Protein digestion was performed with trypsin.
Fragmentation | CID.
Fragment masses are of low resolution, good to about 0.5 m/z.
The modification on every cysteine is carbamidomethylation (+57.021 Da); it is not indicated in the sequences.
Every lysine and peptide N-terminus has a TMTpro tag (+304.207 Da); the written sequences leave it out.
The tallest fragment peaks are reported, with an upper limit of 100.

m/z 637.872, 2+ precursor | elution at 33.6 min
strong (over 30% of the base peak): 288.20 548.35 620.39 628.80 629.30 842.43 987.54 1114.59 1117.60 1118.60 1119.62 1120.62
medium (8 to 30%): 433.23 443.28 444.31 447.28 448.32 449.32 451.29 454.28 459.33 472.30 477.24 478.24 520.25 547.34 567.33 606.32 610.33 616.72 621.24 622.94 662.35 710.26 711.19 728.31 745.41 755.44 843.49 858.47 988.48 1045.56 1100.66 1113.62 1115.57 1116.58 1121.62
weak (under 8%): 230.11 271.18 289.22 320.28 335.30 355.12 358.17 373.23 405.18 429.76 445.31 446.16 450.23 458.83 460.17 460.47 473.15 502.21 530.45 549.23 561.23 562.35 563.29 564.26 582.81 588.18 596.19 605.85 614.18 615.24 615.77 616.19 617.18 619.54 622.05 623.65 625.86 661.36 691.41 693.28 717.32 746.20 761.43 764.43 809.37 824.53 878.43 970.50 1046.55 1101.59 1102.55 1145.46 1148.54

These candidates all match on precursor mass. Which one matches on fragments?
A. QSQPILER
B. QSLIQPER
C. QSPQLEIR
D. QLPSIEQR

The answer is QSPQLEIR, option C. Matching b and y ions: 8 for A, 6 for B, 11 for C and 4 for D.

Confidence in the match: firm
Labelled peaks: y2-17 at 271.18, y2 at 288.20, a1 at 405.18, b1 at 433.23, b2-18 at 502.21, b2 at 520.25, prec-18^2 at 629.30, b4-17 at 728.31, b4 at 745.41, y6 at 755.44, y7-18 at 824.53, y7 at 842.43, y7 isotope at 843.49, b5 at 858.47, b6-17 at 970.50, b6 at 987.54, b6 isotope at 988.48, b7 at 1100.66, b7 isotope at 1101.59